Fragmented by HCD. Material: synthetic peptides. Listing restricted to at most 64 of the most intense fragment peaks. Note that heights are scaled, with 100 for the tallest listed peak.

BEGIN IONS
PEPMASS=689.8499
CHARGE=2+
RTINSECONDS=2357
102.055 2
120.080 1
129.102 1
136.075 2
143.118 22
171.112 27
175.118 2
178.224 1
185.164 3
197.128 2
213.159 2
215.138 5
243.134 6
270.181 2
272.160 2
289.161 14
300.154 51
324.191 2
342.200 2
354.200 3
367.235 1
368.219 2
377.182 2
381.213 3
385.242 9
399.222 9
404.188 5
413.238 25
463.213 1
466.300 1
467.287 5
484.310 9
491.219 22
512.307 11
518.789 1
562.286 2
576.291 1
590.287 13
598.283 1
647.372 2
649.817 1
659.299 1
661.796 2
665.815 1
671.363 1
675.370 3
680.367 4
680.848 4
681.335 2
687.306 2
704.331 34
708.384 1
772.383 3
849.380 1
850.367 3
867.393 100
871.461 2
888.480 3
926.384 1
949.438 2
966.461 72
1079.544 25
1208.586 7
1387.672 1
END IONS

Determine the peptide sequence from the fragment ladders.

Precursor neutral mass is 1377.685 Da (m/z 689.8499, charge state 2+).

y ladder as read from the C-terminus, with water plus a proton (19.018) as the base:
y1 175.118: +156.100 = R
y2 289.161: +114.043 = N
y3 404.188: +115.027 = D
y4 491.219: +87.031 = S
y5 590.287: +99.068 = V
y6 704.331: +114.044 = N
y7 867.393: +163.062 = Y
y8 966.461: +99.068 = V
y9 1079.544: +113.083 = L/I
y10 1208.586: +129.042 = E
Difference between MH+ and the last y ion: 170.11 = maybe A + V, or G + L/I; order not shown

b series, reading in from the N-terminus, initial value a proton (1.007):
b2 171.112: +170.105 = maybe A + V, or G + L/I; order not shown
b3 300.154: +129.042 = E
b4 413.238: +113.084 = L/I
b5 512.307: +99.069 = V
b6 675.370: +163.063 = Y
b8 888.480: +213.110 = maybe G + R, or N + V; order not shown

From these steps alone: [170.105 Da]ELVYNVSDNR. L stands for leucine or isoleucine, which have the same mass.

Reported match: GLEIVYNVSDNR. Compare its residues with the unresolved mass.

The gap of 170.105 is GL, calculated 170.106.
The whole peptide comes to 1377.689 Da, against 1377.685 measured.

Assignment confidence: 0.99
Peak labels: {"867.39": "y7", "966.46": "y8", "300.15": "b3", "704.33": "y6", "171.11": "b2", "1079.54": "y9", "413.24": "b4", "143.12": "a2", "491.22": "y4", "289.16": "y2", "590.29": "y5", "512.31": "b5", "385.24": "a4", "484.31": "a5", "1208.59": "y10", "243.13": "int LE", "215.14": "int LE-28", "404.19": "y3", "680.85": "precursor-18^2", "850.37": "y7-17", "888.48": "b8", "675.37": "b6", "772.38": "b7-17", "185.16": "int IV-28", "136.08": "Y immonium", "324.19": "int EIV-18", "871.46": "b8-17", "175.12": "y1", "213.16": "int IV", "647.37": "a6", "102.06": "E immonium", "342.20": "int EIV", "949.44": "y8-17", "272.16": "a3", "681.34": "precursor-17^2", "377.18": "int VYN", "687.31": "y6-17", "849.38": "y7-18"}